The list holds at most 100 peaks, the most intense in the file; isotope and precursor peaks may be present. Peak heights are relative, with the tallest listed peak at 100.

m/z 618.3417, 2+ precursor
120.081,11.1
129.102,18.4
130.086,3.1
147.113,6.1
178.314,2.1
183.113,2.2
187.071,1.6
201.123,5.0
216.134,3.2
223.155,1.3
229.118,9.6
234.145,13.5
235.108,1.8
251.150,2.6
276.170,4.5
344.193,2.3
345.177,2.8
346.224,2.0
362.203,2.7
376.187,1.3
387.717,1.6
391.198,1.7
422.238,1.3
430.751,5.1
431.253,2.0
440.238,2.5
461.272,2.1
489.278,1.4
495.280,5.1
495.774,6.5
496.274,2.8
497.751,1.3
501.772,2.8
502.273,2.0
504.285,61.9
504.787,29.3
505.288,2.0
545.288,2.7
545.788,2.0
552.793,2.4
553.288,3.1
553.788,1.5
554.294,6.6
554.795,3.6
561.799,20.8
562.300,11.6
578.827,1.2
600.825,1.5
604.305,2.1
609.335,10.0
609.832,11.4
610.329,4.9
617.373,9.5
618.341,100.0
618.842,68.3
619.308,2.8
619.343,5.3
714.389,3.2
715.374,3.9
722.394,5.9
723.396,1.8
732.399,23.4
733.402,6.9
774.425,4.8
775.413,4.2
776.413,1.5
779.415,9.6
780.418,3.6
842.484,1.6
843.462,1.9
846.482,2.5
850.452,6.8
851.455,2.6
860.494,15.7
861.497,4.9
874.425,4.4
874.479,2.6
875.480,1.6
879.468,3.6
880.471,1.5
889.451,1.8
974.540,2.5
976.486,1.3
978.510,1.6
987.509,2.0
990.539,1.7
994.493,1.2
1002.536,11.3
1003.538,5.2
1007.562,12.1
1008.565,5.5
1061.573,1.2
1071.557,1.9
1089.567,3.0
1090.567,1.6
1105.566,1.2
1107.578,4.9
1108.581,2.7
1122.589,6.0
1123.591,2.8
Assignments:
  618.34 prec²⁺
  618.84 prec²⁺ iso1
  504.29 b4
  732.40 y6
  561.80 y9²⁺
  129.10 y1-H2O
  860.49 y7
  234.15 y2
  1007.56 y8
  562.30 y9²⁺ iso1
  609.83 prec-NH3²⁺
  1002.54 b8
  120.08 imm F
  609.34 prec-H2O²⁺
  229.12 b2
  733.40 y6 iso1
  495.77 y8-NH3²⁺
  147.11 y1
  1122.59 y9
  1008.57 y8 iso1
  619.34 prec²⁺ iso2
  1003.54 b8 iso1
  495.28 y8-H2O²⁺
  430.75 y7²⁺
  201.12 a2
  861.50 y7 iso1
  610.33 prec-NH3²⁺ iso1
  276.17 internal FK
  775.41 b6
  715.37 y6-NH3
  216.13 y2-H2O
  714.39 y6-H2O
  130.09 y1-NH3
  553.29 y9-NH3²⁺
  1089.57 b9
  345.18 y3-NH3
  496.27 y8-NH3²⁺ iso1
  1123.59 y9 iso1
  501.77 b8²⁺
  545.29 b9²⁺
  362.20 y3
  874.48 b7
  846.48 a7
  974.54 a8
  552.79 y9-H2O²⁺
  344.19 y3-H2O
  461.27 y4
  502.27 b8²⁺ iso1
  505.29 b4 iso1
  545.79 b9²⁺ iso1
  431.25 y7²⁺ iso1
  1071.56 b9-H2O
  843.46 y7-NH3
  990.54 y8-NH3
  391.20 internal DFK
  1090.57 b9 iso1
  842.48 y7-H2O
  875.48 b7 iso1
  776.41 b6 iso1
  553.79 y9-NH3²⁺ iso1
  376.19 b3
  422.24 y7-NH3²⁺
  1061.57 a9
  1105.57 y9-NH3
Ranking:
1) LDFKDRVQSK | confident
Calculated mass: 1234.6670 Da
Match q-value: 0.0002
Protein match: Microtubule-associated protein tau (MAPT, P10636)
Precursor neutral mass: 1234.669 Da
Order not shown by the fragments: D5-R6

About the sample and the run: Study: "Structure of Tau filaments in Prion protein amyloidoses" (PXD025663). The sample analysed here came from Homo sapiens. Sample details: material: frontal cortex; clinical group: Alzheimer disease; extract: sarkosyl-insoluble Tau fraction. The enzyme used for digestion was trypsin. Spectra were acquired by HCD fragmentation; the instrument was Orbitrap Fusion Lumos.